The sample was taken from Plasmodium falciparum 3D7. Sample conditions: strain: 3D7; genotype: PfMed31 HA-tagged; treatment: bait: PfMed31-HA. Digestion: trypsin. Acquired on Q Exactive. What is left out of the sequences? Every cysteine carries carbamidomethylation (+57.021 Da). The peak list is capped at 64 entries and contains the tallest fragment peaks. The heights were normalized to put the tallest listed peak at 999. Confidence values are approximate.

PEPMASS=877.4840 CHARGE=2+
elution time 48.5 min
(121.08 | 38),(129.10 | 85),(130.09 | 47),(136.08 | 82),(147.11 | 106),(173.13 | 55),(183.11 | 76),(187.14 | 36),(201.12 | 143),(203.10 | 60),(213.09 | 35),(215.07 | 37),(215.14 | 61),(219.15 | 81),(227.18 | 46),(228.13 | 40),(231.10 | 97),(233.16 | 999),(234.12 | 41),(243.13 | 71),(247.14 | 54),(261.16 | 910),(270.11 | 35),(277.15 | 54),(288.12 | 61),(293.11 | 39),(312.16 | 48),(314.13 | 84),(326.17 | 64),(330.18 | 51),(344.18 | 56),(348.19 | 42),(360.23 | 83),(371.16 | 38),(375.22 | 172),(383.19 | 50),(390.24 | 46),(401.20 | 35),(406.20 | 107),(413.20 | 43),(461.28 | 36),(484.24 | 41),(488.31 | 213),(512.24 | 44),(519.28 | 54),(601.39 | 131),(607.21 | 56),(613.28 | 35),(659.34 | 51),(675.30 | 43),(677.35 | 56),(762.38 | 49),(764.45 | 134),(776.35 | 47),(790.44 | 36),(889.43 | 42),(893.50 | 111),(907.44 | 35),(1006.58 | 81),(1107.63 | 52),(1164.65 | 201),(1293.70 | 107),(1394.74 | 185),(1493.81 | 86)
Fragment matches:
| m/z | ion |
|---|---|
| 147.11 | y1 |
| 375.22 | y3 |
| 488.31 | y4 |
| 601.39 | y5 |
| 764.45 | y6 |
| 893.50 | y7 |
| 1006.58 | y8 |
| 1107.63 | y9 |
| 1164.65 | y10 |
| 1293.70 | y11 |
| 1394.74 | y12 |
| 1493.81 | y13 |
| 261.16 | b2 |
| 360.23 | b3 |
| 461.28 | b4 |
| 129.10 | y1-H2O |
| 130.09 | y1-NH3 |
| 233.16 | a2 |
| 173.13 | internal-VT-CO |
| 183.11 | internal-VT-H2O |
| 187.14 | internal-TL-CO |
| 201.12 | internal-VT |
| 203.10 | internal-TE-CO |
| 213.09 | internal-TE-H2O |
| 215.14 | internal-TL |
| 219.15 | internal-FV-CO |
| 227.18 | internal-LL |
| 231.10 | internal-TE |
| 243.13 | internal-LE |
| 247.14 | internal-FV |
| 270.11 | internal-TEG-H2O |
| 277.15 | internal-YL |
| 288.12 | internal-TEG |
| 293.11 | internal-EY |
| 326.17 | internal-TLE-H2O |
| 330.18 | internal-FVT-H2O |
| 344.18 | internal-TLE |
| 348.19 | internal-FVT |
| 390.24 | internal-YLL |
| 401.20 | internal-EGTL |
| 406.20 | internal-LEY |
| 519.28 | internal-LEYL |
| 136.08 | imm(Y) |
Rank 1: LFVTEGTLEYLLLDK
Probability: 99%
Modifications: none; Elemental formula: C83H132N16O25; Calculated monoisotopic mass: 1752.9550 Da; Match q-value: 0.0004; Organism: Plasmodium falciparum; Precursor neutral mass: 1752.953 Da; Order not fixed by the main ion series: L1-F2, L13-D14